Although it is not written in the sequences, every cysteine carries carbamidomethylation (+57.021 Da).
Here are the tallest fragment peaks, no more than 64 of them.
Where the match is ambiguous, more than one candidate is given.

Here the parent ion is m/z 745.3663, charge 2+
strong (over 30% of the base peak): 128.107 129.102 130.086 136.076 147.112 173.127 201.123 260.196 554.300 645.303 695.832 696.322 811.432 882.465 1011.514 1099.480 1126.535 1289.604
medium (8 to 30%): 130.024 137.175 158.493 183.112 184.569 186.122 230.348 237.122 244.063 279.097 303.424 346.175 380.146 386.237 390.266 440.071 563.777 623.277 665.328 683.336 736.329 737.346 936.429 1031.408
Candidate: VTYDEAKEYMLK
Confidence in the match: 99%
Calculated monoisotopic mass: 1488.7170 Da
Precursor error: +0.7 ppm
Cleavages seen: 11 of 11
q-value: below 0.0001
Protein match: Oligopeptidase F (BATR1942_03410, A0ABM5LV82)
Protein positions: 383-394
Labelled peaks:
129.10: y1-18
130.09: y1-17
136.08: Y immonium
147.11: y1
173.13: a2
183.11: b2-18
201.12: b2
260.20: y2
279.10: internal-YD
346.18: b3-18
380.15: internal-TYD
554.30: y4
563.78: y9(2+)
645.30: y10(2+)
665.33: y5-18
683.34: y5
695.83: y11(2+)
811.43: y6
882.47: y7
936.43: b8
1011.51: y8
1099.48: b9
1126.54: y9
1289.60: y10

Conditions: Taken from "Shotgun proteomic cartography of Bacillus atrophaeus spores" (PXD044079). The sample was prepared from Bacillus atrophaeus ATCC 9372. Conditions of this sample: strain: ATCC 9372; material: spores; extract: SDS-PAGE single band, trypsin digest. Proteins were digested with trypsin. What were the spectra measured on? Q Exactive HF.